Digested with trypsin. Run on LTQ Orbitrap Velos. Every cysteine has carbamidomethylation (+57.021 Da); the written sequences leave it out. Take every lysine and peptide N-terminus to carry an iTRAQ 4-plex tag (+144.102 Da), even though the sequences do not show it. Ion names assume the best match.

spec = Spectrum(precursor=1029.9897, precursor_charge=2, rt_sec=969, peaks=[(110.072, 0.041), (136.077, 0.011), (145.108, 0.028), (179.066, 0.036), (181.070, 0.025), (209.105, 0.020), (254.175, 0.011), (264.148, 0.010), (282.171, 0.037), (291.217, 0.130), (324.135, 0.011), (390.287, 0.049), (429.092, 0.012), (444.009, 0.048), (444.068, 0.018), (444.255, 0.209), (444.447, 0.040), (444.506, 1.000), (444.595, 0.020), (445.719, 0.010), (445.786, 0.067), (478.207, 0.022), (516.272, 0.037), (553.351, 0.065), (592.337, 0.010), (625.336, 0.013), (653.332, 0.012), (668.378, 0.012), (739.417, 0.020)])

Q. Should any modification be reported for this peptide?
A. None.

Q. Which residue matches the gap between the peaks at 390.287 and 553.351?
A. Observed 163.064, residue mass 163.063, matched to tyrosine (Y).

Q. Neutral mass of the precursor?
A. In daltons, 2057.965, from (m/z − 1.00728) × 2.

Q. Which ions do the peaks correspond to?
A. 110.072 Imm-H, 136.077 Imm-Y, 145.108 tag ion, 254.175 a1, 282.171 b1, 291.217 y1, 324.135 HAD internal, 390.287 y2, 478.207 PGHAD internal, 516.272 b3, 553.351 y3, 625.336 a4, 653.332 b4, 668.378 y4, 739.417 y5

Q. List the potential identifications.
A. HYAHTDCPGHADYVK
How sure: 0.99
Other contenders: nothing close

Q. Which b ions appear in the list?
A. b1, b3 and b4.

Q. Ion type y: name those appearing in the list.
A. y1, y2, y3, y4 and y5.

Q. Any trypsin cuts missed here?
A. None present.

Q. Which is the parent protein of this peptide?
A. Elongation factor Tu, mitochondrial (TUFM, P49411), residues 124 to 138.